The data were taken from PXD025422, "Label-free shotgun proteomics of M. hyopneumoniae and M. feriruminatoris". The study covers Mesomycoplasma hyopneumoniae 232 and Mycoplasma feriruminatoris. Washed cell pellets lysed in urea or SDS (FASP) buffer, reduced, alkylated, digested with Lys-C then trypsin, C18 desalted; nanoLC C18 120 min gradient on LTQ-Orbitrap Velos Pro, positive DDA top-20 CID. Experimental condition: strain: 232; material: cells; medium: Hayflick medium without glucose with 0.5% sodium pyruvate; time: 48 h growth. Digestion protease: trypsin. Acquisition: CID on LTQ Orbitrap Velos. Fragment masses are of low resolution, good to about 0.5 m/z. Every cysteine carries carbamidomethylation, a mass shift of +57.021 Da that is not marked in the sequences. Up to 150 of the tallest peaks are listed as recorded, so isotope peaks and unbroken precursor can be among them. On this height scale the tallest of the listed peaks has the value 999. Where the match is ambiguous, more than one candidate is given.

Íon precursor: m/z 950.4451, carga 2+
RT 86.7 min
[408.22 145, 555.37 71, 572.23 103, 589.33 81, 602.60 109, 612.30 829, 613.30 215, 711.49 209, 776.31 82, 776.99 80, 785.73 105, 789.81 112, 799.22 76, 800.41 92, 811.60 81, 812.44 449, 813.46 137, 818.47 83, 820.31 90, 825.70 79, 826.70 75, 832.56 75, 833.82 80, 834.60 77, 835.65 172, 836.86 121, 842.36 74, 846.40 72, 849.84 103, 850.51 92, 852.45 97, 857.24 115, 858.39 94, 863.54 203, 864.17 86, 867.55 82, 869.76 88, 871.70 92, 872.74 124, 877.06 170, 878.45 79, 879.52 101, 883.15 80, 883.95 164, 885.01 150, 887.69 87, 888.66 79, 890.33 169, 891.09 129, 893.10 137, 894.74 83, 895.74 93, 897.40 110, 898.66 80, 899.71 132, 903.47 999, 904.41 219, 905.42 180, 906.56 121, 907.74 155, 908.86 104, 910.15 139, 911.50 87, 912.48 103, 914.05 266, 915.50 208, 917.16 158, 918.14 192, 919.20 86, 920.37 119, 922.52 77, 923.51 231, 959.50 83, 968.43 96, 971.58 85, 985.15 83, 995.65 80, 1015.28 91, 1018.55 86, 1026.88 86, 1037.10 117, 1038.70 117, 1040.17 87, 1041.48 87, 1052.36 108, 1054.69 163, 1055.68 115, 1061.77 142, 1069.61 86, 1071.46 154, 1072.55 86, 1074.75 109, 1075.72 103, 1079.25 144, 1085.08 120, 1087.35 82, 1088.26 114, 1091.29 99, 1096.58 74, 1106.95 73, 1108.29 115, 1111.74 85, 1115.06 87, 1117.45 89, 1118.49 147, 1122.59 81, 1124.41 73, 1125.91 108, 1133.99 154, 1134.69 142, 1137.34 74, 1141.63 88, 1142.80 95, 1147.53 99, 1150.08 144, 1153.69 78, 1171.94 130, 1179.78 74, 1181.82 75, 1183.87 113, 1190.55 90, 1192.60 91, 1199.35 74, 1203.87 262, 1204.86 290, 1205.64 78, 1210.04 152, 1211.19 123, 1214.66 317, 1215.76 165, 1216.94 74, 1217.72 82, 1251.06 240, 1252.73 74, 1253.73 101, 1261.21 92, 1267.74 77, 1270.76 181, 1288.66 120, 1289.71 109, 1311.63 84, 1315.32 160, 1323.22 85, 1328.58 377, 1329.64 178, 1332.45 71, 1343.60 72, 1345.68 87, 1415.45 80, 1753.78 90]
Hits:
1. NSEQLNCLETVGFNFK, very strong
PTMs: only the fixed ones; Chemical formula: C82H126N22O28S; Calculated monoisotopic mass: 1898.8833 Da; Mass error: -4.0 ppm; Bond coverage: 10 of 15; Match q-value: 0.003; From protein: DNA ligase (ligA, Q601T8)
Peak assignments: [(408.22, "y3"), (612.30, "y5"), (711.49, "y6"), (812.44, "y7"), (1054.69, "y9"), (1214.66, "y10"), (1328.58, "y11"), (572.23, "b5"), (846.40, "b7"), (959.50, "b8"), (1288.66, "b11"), (1345.68, "b12"), (1753.78, "b15"), (1071.46, "b9-NH3"), (818.47, "a7"), (613.30, "y5 isotope"), (813.46, "y7 isotope"), (1055.68, "y9 isotope"), (1072.55, "b9-NH3 isotope"), (1215.76, "y10 isotope"), (1289.71, "b11 isotope"), (1329.64, "y11 isotope")]